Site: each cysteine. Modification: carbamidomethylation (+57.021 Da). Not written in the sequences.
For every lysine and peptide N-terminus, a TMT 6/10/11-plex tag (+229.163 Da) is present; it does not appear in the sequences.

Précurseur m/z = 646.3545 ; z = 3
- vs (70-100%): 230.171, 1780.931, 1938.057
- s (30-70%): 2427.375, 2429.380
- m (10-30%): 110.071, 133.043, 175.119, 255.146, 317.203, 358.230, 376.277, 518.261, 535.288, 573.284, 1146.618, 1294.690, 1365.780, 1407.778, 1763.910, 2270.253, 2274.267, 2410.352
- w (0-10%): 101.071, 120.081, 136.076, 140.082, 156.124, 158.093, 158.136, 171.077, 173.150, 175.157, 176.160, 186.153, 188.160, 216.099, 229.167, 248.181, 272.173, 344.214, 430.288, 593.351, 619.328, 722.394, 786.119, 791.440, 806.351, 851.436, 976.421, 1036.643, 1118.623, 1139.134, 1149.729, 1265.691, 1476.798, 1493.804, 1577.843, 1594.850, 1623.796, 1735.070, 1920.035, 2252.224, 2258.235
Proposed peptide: NNDKSEFLSTAPR (confidence 99%)
Modified residues: only the fixed ones; Elemental formula: C78[13C]8H139N21[15N]2O27; Theoretical neutral mass: 1936.0420 Da; Precursor mass error: -0.2 ppm; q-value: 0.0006; From protein: Origin recognition complex subunit 2 (ORC2, Q13416); Stretches of unproven order: N2-D3, K4-E6, F7-S9
Assigned peaks: 230.171: tag ion; 255.146: y(2)-NH3; 175.119: y(1); 1146.618: b(6); 573.284: b(3); 272.173: y(2); 1493.804: b(9); 120.081: immonium F; 791.440: y(7); 344.214: b(1); 158.093: y(1)-NH3; 1594.850: b(10); 1118.623: a(6)

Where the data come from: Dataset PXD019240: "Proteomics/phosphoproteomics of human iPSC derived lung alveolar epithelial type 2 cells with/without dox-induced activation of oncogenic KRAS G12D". The origin of the sample is Homo sapiens. Sample conditions: strain: iPSC line with NKX2-1 GFP and SFTPC tdTomato reporters; material: iPSC-derived alveolar epithelial type 2 cells; genotype: doxycycline-inducible KRAS G12D in AAVS1; extract: whole proteome; tmt mix: doxycycline vs vehicle. Protease: trypsin. Instrument = Q Exactive HF-X. These are deconvoluted peaks, so an ion of higher charge, the precursor included, can appear at its 1+ m/z.